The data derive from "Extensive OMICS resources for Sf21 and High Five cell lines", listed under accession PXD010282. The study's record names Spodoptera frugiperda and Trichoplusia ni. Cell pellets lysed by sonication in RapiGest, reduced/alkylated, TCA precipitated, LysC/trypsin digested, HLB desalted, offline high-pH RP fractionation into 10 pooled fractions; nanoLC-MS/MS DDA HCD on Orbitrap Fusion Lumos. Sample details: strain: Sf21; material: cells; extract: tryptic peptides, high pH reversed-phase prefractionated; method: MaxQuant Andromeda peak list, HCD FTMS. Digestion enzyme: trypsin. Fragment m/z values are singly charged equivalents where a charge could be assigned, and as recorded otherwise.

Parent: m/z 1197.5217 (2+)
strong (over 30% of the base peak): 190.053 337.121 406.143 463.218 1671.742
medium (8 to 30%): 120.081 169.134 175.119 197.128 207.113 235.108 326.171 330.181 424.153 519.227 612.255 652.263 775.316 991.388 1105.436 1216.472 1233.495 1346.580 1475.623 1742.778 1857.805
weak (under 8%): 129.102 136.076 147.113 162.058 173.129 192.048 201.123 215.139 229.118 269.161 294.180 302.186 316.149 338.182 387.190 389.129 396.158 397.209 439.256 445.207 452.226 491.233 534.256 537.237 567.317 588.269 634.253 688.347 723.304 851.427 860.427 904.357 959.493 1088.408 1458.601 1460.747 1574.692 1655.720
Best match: [Acetyl]-M[Oxidation]FSIDAPVEIQNSEYC[Carbamidomethyl]NYR
Probability correct: 0.99
Mods: acetylation on the N-terminus, oxidation on M1 and carbamidomethylation on C16
Theoretical neutral mass: 2393.0304 Da
Matched intensity: 90%
Annotated peaks: 175.119 is y1, 338.182 is y2, 452.226 is y3, 612.255 is y4, 775.316 is y5, 904.357 is y6, 991.388 is y7, 1105.436 is y8, 1233.495 is y9, 1346.580 is y10, 1475.623 is y11, 1574.692 is y12, 1671.742 is y13, 1742.778 is y14, 1857.805 is y15, 190.053 is b1, 337.121 is b2, 424.153 is b3, 537.237 is b4, 652.263 is b5, 723.304 is b6, 1088.408 is y8-NH3, 1216.472 is y9-NH3, 1458.601 is y11-NH3, 406.143 is b3-H2O, 519.227 is b4-H2O, 588.269 is b5-CH4SO, 634.253 is b5-H2O, 162.058 is a1, 396.158 is a3, 169.134 is PV-CO internal, 173.129 is SI-CO internal, 197.128 is PV internal, 201.123 is SI internal, 207.113 is FS-CO internal, 229.118 is ID internal, 235.108 is FS internal, 316.149 is SID internal, 326.171 is PVE internal, 387.190 is SIDA internal, 397.209 is IDAP internal, 439.256 is PVEI internal, 463.218 is FSID internal, 567.317 is PVEIQ internal, 120.081 is immonium F, 136.076 is immonium Y